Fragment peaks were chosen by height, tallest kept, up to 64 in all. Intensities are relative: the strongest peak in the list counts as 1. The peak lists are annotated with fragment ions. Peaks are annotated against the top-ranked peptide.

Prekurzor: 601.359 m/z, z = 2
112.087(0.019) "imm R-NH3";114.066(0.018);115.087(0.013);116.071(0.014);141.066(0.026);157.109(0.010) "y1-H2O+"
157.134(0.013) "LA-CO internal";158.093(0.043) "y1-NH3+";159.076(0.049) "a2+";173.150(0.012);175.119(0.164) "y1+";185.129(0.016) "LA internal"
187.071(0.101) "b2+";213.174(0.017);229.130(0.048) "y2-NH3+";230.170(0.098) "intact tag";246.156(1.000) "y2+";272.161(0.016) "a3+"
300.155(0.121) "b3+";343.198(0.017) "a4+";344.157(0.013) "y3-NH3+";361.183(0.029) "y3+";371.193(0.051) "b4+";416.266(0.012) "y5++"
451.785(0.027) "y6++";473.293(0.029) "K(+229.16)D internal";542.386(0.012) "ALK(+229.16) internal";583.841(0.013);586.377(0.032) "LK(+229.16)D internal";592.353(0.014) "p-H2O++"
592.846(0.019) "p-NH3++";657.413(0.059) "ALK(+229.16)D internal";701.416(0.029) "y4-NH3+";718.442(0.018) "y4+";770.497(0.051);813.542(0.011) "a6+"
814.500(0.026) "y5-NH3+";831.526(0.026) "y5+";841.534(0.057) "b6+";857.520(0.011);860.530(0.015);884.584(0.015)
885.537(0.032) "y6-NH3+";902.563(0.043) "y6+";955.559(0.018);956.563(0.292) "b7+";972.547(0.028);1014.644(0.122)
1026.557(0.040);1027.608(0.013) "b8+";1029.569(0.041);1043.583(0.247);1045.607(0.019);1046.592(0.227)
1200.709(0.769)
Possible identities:
  GELALK(+229.16)DAR - 0.99
Calculated mass: 1200.7029 Da
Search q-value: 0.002
Measured neutral mass: 1200.703 Da

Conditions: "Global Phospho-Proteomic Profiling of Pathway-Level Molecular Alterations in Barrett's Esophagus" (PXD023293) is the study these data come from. The sample was taken from Homo sapiens. The sample: material: esophageal biopsy; multiplexed: Barrett's esophagus, paired adjacent normal and non-Barrett's control biopsies. The proteins were cleaved with trypsin. The mass spectrometer used for acquisition was Q Exactive HF-X. Processing: isotope clusters collapsed and converted to charge 1; other peaks left as measured.